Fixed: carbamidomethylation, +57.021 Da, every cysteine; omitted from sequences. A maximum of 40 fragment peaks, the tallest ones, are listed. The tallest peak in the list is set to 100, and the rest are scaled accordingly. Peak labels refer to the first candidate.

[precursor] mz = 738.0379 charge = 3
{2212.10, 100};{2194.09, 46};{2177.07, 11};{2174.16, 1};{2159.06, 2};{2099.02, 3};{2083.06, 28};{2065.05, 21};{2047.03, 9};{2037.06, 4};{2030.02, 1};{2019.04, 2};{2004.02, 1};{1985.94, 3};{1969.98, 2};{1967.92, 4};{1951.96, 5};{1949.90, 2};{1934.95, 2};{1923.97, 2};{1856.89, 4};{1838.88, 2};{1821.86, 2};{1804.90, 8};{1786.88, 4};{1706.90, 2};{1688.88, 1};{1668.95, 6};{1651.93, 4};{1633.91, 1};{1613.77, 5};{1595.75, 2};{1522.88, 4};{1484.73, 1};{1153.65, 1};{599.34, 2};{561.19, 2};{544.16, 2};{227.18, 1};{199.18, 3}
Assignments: y4 at 561.19, y13 at 1613.77, y15 +KD at 1856.89, y16 +E at 1985.94, y17 +L at 2099.02, b2 +LL at 227.18, b5 +EKD at 599.34, b9 at 1153.65, b13 at 1522.88, b14 +E at 1651.93, b15 +D[+37.9469] at 1804.90, b16 +F at 1951.96, b17 +L at 2065.05, y13-H2O at 1595.75, y15-H2O at 1838.88, y16-H2O at 1967.92, b14-H2O at 1633.91, b15-H2O at 1786.88, b16-NH3 at 1934.95, b17-H2O at 2047.03, a2 at 199.18, a16 at 1923.97, a17 at 2037.06, prec at 2212.10
Top candidate: LLEKDRQNRLGAKEDFLE plus a calcium ion in place of two protons (+37.947 Da), site not determined
Assignment confidence: fairly high, 90%
Protein's organism: Homo sapiens
Neutral mass: 2211.092 Da

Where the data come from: Biological source: Homo sapiens. Recorded for this sample: strain: HEK 293T cells (expression host); material: purified recombinant Sgk3 protein; extract: GluC digest. Proteins were subjected to digestion with Glu-C. Measurements were performed with Q Exactive as the instrument. Note that fragments of known charge are reported as if singly charged.